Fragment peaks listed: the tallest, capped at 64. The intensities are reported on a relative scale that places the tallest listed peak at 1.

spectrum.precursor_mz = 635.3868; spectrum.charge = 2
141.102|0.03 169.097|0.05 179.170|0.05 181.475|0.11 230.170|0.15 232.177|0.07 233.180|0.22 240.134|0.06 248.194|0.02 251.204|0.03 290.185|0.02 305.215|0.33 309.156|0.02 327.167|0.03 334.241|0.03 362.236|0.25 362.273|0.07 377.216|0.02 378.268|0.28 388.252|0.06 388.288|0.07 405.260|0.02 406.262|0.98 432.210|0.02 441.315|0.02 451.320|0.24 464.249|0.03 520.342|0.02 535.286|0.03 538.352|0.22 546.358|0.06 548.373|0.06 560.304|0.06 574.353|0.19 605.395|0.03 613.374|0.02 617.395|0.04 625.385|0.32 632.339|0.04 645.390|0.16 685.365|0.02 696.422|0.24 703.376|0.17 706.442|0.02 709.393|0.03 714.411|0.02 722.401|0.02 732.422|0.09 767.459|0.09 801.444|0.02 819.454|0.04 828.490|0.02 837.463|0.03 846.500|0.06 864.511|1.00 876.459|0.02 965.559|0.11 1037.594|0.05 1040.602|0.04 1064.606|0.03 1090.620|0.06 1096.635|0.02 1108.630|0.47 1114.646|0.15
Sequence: [+304.2071]-TPAASSK[+304.2071], probability 99%
Modifications: a TMTpro tag on the N-terminus and a TMTpro tag on K7
Theoretical neutral mass: 1268.7585 Da
Error: +0.4 ppm
Matched intensity: 62%
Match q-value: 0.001
Observed mass: 1268.759 Da
Assignments:
internal PA-28 141.102
internal PA 169.097
internal PAA 240.134
cleaved tag 305.215
internal PAAS 327.167
a1 378.268
b1 406.262
y1 451.320
y2-18 520.342
y2 538.352
a3 546.358
b3 574.353
a4 617.395
y3 625.385
b4 645.390
y4 696.422
b5-18 714.411
b5 732.422
y5 767.459
b6-18 801.444
b6 819.454
y6-18 846.500
y6 864.511

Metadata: The study's record names Homo sapiens and Mus musculus. Experimental condition: run type: fraction series; material: hippocampus; tmt channels: wild type and Crbn knockout mice (4 each); fraction: 10. The enzyme used for digestion was trypsin. Instrument: Orbitrap Eclipse (fragmentation by HCD).